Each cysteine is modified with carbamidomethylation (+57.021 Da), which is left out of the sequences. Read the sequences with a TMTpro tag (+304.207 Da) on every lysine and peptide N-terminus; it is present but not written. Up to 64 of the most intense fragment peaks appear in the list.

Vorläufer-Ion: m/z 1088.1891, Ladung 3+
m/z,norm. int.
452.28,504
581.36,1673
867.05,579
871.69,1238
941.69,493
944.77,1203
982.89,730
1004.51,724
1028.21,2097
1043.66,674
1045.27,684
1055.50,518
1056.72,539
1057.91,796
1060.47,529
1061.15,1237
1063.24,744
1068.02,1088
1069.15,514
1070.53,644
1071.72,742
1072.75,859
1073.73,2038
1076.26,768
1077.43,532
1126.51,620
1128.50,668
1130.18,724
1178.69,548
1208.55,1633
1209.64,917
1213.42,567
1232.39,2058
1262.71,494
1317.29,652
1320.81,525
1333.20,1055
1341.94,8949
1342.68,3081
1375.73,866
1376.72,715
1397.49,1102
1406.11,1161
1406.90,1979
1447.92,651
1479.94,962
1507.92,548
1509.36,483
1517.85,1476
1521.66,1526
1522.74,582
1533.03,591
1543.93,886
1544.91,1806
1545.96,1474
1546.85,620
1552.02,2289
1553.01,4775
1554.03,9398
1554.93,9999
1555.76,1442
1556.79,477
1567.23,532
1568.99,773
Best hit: FEPCSSSYLPLRPSEGFPNYCTPPR (prob. 0.99)
Calculated monoisotopic mass: 3261.5548 Da
Mass error: -2.9 ppm
From protein: Keratinocyte proline-rich protein (KPRP, Q5T749)
Organism: Homo sapiens
Stretches of unproven order: P3-C4, S5-Y8, P10-R12, P13-E15, N19-Y20, C21-T22
Peak identities:
m/z 1341.94: y23++
m/z 1028.21: b15++
m/z 1073.73: y18-H2O++
m/z 1544.91: b24++
m/z 581.36: b2+
m/z 1208.55: y10+
m/z 1521.66: y13+
m/z 871.69: b12++
m/z 944.77: y16++
m/z 1406.11: y24++
m/z 1397.49: b21++ or y24-H2O++
m/z 1209.64: y10+ isotope
m/z 1375.73: b9+
m/z 1004.51: y8+
m/z 1130.18: b17++
m/z 1376.72: b9+ isotope
m/z 1317.29: b20++
m/z 1447.92: b22++
m/z 1522.74: y13+ isotope
m/z 1213.42: y21++
m/z 1178.69: b18++
m/z 1056.72: b16++
m/z 1262.71: b8+

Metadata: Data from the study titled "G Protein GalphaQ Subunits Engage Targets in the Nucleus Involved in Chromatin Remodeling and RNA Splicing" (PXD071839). The material is from Homo sapiens. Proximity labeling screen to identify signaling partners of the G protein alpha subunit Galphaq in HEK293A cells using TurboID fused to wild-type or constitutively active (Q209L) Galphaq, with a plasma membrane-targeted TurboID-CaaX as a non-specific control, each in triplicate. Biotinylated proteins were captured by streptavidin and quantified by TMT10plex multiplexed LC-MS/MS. Digest: trypsin. MS2 spectra: CID, acquired on Orbitrap Fusion. Fragment tolerance: 0.5 m/z.